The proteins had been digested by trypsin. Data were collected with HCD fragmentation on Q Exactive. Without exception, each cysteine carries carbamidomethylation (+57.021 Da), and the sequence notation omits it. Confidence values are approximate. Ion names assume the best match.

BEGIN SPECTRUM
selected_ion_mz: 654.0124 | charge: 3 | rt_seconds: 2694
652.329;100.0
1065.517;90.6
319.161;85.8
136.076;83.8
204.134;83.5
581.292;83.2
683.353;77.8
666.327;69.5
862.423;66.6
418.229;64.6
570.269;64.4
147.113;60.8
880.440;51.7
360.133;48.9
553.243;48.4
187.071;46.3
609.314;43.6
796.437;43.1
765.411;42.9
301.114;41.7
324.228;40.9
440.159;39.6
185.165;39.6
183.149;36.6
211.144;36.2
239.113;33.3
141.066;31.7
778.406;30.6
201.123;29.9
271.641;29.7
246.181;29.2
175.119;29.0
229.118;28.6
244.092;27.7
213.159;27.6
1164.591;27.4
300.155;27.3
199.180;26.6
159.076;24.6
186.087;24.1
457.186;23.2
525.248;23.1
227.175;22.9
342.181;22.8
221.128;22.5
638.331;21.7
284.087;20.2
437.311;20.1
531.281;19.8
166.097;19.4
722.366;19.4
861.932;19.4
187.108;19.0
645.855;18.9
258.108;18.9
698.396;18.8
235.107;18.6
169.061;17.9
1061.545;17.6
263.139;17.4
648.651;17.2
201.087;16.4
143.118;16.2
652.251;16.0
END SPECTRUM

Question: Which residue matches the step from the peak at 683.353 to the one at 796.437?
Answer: Observed 113.084, residue mass 113.084, matched to leucine or isoleucine (L/I).

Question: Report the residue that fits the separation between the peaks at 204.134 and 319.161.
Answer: Taking the difference yields 115.027, in agreement with aspartate (D), residue mass 115.027.

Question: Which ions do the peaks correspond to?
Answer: Y immonium at 136.076; y1 at 147.113; PI-CO internal at 183.149; LV-CO internal at 185.165; GQ internal at 186.087; y2-NH3 at 187.108; II-CO internal at 199.180; DL-CO internal at 201.123; y2 at 204.134; PI internal at 211.144; LV internal at 213.159; II internal at 227.175; DL internal at 229.118; AY internal at 235.107; QD internal at 244.092; YV internal at 263.139; DLA internal at 300.155; GQD internal at 301.114; y3 at 319.161; PII internal at 324.228; b4 at 360.133; y4 at 418.229; PIIL internal at 437.311; b5-NH3 at 440.159; b5 at 457.186; b6-NH3 at 553.243; b6 at 570.269; y5 at 581.292; y6 at 652.329; b7-NH3 at 666.327; b7 at 683.353; y7 at 765.411; b8 at 796.437; y8-H2O at 862.423; y8 at 880.440; y10 at 1065.517; y11 at 1164.591

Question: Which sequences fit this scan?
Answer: MGGNPIILVGQDLAYVDGK
Est. probability: 99%

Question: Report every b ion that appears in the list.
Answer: b4, b5, b6, b7 and b8.

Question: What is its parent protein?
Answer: 6-hydroxymethylpterin diphosphokinase MptE-like domain-containing protein (Cthe_2233, A3DHK6, Acetivibrio thermocellus), residues 348 to 366.